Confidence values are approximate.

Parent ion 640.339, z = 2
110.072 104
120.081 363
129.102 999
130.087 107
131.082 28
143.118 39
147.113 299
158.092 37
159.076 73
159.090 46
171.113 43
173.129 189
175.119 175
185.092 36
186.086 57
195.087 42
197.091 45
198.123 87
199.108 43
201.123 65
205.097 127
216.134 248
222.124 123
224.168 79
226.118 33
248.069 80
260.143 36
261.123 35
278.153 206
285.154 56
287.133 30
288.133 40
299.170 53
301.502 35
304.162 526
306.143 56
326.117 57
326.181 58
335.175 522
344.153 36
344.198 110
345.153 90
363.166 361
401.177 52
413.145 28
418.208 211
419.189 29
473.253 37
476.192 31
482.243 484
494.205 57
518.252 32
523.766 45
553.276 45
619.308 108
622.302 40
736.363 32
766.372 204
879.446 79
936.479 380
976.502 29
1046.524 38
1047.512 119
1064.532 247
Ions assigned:
y1	175.119
y2	304.162
y3	419.189
y4	518.252
y5	619.308
y6	766.372
y7	879.446
y8	936.479
y9	1064.532
b2	216.134
b3	344.198
b9	976.502
b10++	553.276
y1-NH3	158.092
y2-NH3	287.133
y3-H2O	401.177
y9-H2O	1046.524
y9-NH3	1047.512
y9-H2O++	523.766
b2-H2O	198.123
b2-NH3	199.108
b3-H2O	326.181
internal QGL	299.170
immonium F	120.081
First choice: SKQGLFTVDER
Certainty: very strong
Formula: C55H90N16O19
Explained intensity: 38%
Backbone bonds with an ion: 9 of 10
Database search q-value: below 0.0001
Residues whose order the peaks leave open: S1-K2

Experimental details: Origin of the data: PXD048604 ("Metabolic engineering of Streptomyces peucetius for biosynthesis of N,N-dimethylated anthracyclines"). Organism: Streptomyces peucetius subsp. caesius. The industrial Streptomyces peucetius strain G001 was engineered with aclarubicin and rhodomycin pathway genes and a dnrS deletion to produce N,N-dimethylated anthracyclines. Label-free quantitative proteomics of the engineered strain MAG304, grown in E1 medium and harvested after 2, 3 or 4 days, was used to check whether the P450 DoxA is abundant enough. Proteolysis: trypsin. Acquisition: HCD on Q Exactive HF.